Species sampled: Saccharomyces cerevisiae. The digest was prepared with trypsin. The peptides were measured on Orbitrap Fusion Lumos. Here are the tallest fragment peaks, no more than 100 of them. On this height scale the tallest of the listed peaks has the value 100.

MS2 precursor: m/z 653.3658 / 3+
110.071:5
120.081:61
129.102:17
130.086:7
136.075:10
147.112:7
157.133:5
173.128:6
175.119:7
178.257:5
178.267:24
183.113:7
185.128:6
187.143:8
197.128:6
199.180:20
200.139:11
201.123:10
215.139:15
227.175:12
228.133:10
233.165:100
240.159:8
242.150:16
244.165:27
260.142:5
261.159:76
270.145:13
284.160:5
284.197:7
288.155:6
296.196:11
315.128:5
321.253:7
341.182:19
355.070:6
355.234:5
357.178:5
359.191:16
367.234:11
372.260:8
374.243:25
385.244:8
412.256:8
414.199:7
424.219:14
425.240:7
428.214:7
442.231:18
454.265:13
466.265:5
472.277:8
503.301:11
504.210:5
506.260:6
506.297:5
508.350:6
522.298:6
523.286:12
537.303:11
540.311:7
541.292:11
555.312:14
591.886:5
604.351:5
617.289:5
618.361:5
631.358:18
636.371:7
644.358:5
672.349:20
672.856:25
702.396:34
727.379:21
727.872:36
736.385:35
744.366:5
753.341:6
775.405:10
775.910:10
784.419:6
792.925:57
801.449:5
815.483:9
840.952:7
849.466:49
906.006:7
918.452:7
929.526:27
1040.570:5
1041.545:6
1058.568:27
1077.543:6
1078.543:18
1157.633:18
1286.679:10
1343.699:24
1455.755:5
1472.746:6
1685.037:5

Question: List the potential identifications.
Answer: FLILQGEVENIAQMKPK
ID confidence: almost certain

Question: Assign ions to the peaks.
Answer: F immonium at 120.081; y1-H2O at 129.102; y1-NH3 at 130.086; y1 at 147.112; int IA-CO at 157.133; int IA at 185.128; int LI-CO at 199.180; int NI-CO at 200.139; int LI at 227.175; int NI at 228.133; a2 at 233.165; int LQ at 242.150; y2 at 244.165; int MK at 260.142; b2 at 261.159; int QGE at 315.128; y3-NH3 at 355.234; int ENI at 357.178; y3 at 372.260; b3 at 374.243; int ILQG at 412.256; int QGEV at 414.199; int LQGE at 428.214; y4 at 503.301; y5 at 631.358; y12++ at 672.349; y12++ M+1 at 672.856; y6 at 702.396; y13-H2O++ at 727.379; y13-NH3++ at 727.872; y13++ at 736.385; b7-NH3 at 784.419; y14++ at 792.925; b7 at 801.449; y7 at 815.483; y15-NH3++ at 840.952; y15++ at 849.466; y16++ at 906.006; y8 at 929.526; y9-NH3 at 1041.545; y9 at 1058.568; y10 at 1157.633; y11 at 1286.679; y12 at 1343.699